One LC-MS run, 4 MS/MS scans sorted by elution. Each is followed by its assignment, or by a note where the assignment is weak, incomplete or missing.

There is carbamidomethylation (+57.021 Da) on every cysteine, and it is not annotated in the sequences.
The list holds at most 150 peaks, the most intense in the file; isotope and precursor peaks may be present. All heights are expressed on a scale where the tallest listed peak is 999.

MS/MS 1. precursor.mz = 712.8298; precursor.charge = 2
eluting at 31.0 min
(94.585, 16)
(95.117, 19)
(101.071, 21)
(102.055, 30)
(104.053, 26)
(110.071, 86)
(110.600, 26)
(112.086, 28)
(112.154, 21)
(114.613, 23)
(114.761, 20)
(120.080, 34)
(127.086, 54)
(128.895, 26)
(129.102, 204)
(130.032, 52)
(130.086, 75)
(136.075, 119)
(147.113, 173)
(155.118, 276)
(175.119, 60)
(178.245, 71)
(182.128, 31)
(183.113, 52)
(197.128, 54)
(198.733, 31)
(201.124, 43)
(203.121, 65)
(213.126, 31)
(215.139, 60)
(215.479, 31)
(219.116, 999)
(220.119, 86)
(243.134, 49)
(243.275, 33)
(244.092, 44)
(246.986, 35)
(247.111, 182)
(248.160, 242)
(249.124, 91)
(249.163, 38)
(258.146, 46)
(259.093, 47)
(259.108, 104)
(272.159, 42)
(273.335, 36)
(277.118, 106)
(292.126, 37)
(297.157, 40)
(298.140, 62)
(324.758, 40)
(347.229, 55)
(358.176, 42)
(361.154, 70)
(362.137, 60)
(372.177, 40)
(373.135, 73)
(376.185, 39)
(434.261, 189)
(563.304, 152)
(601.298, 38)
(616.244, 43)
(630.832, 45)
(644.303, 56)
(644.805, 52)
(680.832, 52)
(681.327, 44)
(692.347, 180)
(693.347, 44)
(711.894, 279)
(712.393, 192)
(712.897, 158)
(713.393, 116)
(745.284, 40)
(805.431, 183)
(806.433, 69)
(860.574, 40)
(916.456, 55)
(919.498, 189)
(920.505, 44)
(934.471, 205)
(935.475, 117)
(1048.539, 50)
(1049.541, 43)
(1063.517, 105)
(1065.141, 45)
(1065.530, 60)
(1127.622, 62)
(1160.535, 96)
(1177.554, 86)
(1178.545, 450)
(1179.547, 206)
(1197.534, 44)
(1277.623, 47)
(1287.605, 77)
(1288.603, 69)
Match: M(ox)VN(deam)EELEESVTK (0.98)
Matched intensity: 55%
Interpreted peaks: 102.055 imm(E); 104.053 imm(M); 129.102 y1-H2O; 130.086 y1-NH3; 147.113 y1; 183.113 b2-CH4SO; 201.124 internal-VT; 215.139 internal-EL-CO; 219.116 a2; 220.119 a2 M+1; 243.134 internal-EL; 247.111 b2; 248.160 y2; 249.163 y2 M+1; 259.093 internal-EE; 298.140 b3-CH4SO; 347.229 y3; 362.137 b3; 372.177 internal-EEL; 434.261 y4; 563.304 y5; 680.832 prec-CH4SO++; 681.327 prec-CH4SO++ M+1; 692.347 y6; 693.347 y6 M+1; 805.431 y7; 806.433 y7 M+1; 916.456 y8-H2O; 934.471 y8; 935.475 y8 M+1; 1063.517 y9; 1160.535 y10-H2O; 1178.545 y10; 1179.547 y10 M+1; 1277.623 y11

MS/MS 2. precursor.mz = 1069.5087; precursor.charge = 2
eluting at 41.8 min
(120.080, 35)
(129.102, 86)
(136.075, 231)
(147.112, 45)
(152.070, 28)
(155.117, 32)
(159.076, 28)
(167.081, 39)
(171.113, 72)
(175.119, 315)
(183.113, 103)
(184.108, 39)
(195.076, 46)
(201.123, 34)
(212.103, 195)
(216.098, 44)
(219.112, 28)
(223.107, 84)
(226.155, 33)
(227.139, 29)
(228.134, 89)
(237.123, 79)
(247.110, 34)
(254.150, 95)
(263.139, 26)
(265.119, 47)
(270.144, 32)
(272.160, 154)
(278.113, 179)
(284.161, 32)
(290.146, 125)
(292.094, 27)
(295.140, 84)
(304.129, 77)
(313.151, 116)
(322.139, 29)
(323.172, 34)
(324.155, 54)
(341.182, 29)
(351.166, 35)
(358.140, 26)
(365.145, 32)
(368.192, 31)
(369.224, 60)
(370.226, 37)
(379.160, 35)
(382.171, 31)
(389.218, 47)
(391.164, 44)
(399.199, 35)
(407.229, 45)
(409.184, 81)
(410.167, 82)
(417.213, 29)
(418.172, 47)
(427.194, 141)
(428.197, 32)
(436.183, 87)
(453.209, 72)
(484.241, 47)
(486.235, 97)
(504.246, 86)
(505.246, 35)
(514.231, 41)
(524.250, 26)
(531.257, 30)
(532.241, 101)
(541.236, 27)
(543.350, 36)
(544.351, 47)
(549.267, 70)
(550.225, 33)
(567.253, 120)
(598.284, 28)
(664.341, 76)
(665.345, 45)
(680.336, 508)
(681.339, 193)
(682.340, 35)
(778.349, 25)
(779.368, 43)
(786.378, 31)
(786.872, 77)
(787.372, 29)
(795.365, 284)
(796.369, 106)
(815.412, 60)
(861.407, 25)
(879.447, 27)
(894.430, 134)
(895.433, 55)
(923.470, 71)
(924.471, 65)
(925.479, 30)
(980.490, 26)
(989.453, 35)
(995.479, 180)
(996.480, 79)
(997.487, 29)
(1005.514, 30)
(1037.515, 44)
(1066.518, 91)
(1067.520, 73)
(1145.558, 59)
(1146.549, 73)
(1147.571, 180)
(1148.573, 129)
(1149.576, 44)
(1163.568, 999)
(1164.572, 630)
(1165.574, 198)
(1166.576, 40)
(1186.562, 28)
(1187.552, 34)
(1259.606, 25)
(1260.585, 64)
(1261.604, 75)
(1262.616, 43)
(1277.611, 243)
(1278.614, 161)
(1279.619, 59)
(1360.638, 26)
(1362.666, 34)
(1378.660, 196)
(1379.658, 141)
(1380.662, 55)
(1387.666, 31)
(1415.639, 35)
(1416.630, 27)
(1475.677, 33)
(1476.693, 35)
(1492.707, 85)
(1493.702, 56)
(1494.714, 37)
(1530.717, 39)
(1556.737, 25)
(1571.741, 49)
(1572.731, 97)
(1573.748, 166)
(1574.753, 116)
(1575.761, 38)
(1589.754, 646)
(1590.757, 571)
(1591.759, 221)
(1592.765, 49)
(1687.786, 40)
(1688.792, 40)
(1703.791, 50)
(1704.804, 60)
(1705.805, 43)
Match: not identified

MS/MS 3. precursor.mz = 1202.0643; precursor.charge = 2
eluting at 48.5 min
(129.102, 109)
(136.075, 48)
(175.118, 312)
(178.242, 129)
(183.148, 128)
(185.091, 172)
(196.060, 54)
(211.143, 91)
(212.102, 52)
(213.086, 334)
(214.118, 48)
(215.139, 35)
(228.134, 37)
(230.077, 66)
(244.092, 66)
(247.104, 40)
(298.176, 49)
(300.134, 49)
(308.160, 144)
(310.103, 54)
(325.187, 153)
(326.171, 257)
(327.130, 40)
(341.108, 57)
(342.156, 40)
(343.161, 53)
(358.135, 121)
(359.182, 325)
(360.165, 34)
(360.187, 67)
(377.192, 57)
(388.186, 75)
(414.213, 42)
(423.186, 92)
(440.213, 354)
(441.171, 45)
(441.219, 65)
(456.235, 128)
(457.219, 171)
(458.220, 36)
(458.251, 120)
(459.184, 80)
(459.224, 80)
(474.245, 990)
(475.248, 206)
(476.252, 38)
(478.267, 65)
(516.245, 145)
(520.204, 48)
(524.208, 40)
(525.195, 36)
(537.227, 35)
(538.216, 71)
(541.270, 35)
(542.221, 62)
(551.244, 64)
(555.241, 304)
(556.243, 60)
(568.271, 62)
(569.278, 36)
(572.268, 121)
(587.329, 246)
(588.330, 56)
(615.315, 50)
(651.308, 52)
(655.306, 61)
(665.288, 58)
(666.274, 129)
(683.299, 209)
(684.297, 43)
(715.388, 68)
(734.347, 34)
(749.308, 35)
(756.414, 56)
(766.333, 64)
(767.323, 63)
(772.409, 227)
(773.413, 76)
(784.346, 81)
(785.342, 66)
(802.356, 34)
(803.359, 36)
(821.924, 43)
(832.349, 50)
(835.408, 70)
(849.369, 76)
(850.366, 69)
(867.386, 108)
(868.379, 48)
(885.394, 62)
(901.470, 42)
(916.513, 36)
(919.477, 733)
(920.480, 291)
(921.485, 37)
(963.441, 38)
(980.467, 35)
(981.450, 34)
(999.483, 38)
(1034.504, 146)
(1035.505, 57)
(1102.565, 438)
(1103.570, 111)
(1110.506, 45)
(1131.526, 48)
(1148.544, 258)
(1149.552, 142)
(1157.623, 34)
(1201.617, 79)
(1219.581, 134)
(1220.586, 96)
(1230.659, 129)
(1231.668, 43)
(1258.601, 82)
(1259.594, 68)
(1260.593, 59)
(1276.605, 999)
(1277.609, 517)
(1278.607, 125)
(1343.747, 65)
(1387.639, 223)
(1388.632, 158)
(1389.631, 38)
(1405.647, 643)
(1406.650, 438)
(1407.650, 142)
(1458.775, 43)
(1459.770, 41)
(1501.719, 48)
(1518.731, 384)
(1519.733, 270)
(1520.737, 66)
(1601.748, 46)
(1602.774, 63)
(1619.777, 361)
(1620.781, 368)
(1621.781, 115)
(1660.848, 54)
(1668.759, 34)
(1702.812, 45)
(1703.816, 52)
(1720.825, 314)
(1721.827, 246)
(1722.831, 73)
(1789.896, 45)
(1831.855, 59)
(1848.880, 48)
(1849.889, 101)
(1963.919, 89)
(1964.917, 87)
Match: DPINDQTTLEGANDFGQLPW(ox)R (0.90)
Matched intensity: 80%
Interpreted peaks: 175.118 y1; 183.148 internal-PI-CO; 185.091 a2; 211.143 internal-PI; 213.086 b2; 215.139 internal-TL; 228.134 internal-IN; 230.077 internal-ND; 244.092 internal-DQ; 298.176 a3; 300.134 internal-PW(ox); 308.160 b3-H2O; 325.187 internal-PIN; 326.171 b3; 343.161 internal-IND; 358.135 internal-NDQ; 359.182 y2-H2O; 360.165 y2-NH3; 360.187 y2-H2O M+1; 377.192 y2; 423.186 b4-NH3; 440.213 b4; 441.219 b4 M+1; 456.235 y3-H2O; 457.219 y3-NH3; 458.220 y3-NH3 M+1; 459.184 internal-NDQT; 474.245 y3; 475.248 y3 M+1; 476.252 y3 M+2; 537.227 b5-H2O; 538.216 b5-NH3; 555.241 b5; 556.243 b5 M+1; 568.271 internal-PINDQ; 569.278 internal-PINDQ M+1; 587.329 y4; 588.330 y4 M+1; 655.306 a6; 665.288 b6-H2O; 666.274 b6-NH3; 683.299 b6; 684.297 b6 M+1; 715.388 y5; 766.333 b7-H2O; 767.323 b7-NH3; 772.409 y6; 773.413 y6 M+1; 784.346 b7; 785.342 b7 M+1; 867.386 b8-H2O; 885.394 b8; 919.477 y7; 920.480 y7 M+1; 921.485 y7 M+2; 980.467 b9-H2O; 981.450 b9-NH3; 1034.504 y8; 1035.505 y8 M+1; 1131.526 y9-NH3; 1148.544 y9; 1149.552 y9 M+1; 1219.581 y10; 1220.586 y10 M+1; 1258.601 y11-H2O; 1259.594 y11-H2O M+1; 1260.593 y11-H2O M+2; 1276.605 y11; 1277.609 y11 M+1; 1278.607 y11 M+2; 1387.639 y12-H2O; 1388.632 y12-H2O M+1; 1389.631 y12-H2O M+2; 1405.647 y12; 1406.650 y12 M+1; 1407.650 y12 M+2; 1518.731 y13; 1519.733 y13 M+1; 1520.737 y13 M+2; 1619.777 y14; 1620.781 y14 M+1; 1621.781 y14 M+2; 1702.812 y15-H2O; 1703.816 y15-H2O M+1; 1720.825 y15; 1721.827 y15 M+1; 1722.831 y15 M+2; 1831.855 y16-NH3; 1848.880 y16; 1849.889 y16 M+1; 1963.919 y17; 1964.917 y17 M+1

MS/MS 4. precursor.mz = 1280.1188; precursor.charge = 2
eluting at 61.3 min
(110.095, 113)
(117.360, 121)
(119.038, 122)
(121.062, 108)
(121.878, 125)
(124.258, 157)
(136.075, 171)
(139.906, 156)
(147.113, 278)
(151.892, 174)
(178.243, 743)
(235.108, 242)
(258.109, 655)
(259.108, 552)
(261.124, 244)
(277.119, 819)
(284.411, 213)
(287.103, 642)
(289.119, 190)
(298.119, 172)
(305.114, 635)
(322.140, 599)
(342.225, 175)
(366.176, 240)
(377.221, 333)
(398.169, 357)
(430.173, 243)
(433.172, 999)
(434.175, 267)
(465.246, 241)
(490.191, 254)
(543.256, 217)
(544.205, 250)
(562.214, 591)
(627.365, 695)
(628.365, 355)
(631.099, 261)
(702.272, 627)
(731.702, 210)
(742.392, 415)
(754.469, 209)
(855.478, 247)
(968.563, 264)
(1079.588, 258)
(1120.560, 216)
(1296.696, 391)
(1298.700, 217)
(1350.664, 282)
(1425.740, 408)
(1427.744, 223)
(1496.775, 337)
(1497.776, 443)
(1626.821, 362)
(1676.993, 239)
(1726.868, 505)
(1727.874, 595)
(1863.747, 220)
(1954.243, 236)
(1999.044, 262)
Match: (ac)-DFQEGTLTEAEAQELIDHIVMK (0.85); or another sequence or form (0.15)
Matched intensity: 59%
Interpreted peaks: 147.113 y1; 258.109 internal-QE; 261.124 y2-NH3; 277.119 a2; 287.103 b2-H2O; 305.114 b2; 366.176 internal-IDH; 377.221 y3; 433.172 b3; 434.175 b3 M+1; 465.246 internal-DHIV; 544.205 b4-H2O; 562.214 b4; 627.365 y5; 628.365 y5 M+1; 702.272 b6-H2O; 742.392 y6; 855.478 y7; 968.563 y8; 1079.588 y9-H2O; 1296.696 y11; 1425.740 y12; 1496.775 y13; 1497.776 y13 M+1; 1726.868 y15; 1727.874 y15 M+1

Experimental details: Organism of origin: Prevotella intermedia ATCC 25611 = DSM 20706. The sample: strain: ATCC 25611; medium: brain-heart infusion and tryptic soy broth with hemin, vitamin K and cysteine; time: 24 h growth. Digestion of the proteins employed trypsin. Instrument = Orbitrap Fusion Lumos.